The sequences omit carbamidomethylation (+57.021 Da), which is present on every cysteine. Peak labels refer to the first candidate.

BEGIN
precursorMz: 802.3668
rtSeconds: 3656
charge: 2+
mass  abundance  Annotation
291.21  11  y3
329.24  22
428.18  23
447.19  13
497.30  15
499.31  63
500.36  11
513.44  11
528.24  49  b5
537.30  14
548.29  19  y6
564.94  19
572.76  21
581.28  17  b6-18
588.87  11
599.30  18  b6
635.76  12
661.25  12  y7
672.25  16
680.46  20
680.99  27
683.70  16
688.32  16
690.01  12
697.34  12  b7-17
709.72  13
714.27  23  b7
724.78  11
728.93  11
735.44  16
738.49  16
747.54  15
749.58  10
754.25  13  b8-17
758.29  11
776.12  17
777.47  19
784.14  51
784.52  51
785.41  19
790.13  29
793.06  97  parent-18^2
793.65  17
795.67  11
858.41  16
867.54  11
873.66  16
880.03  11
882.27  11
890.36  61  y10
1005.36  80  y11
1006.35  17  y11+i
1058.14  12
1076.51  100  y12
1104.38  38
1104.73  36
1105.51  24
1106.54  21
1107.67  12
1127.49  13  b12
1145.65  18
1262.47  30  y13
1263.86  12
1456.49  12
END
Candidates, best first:
- AQAAWADGGDIAADGSK (0.99)
Chemical formula: C67H102N20O26; Matched intensity: 39%; Protein match: RING-type E3 ubiquitin transferase (AB1Y20_001788, A0AB34KCD7); Measured neutral mass: 1602.719 Da; Order not fixed by the main ion series: A1-A4, G8-D10, A13-D14, G15-K17

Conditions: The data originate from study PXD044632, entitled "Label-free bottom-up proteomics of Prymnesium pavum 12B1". This one is from Prymnesium parvum. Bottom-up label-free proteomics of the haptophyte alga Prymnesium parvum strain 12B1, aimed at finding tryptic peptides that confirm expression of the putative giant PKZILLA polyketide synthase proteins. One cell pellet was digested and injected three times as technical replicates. Conditions of this sample: strain: 12B1; material: lyophilized cell pellet; extract: tryptic peptides (urea/SDS lysate). Digest: trypsin. Acquisition details: instrument Orbitrap Fusion, fragmentation CID. Fragment tolerance: 0.5 m/z.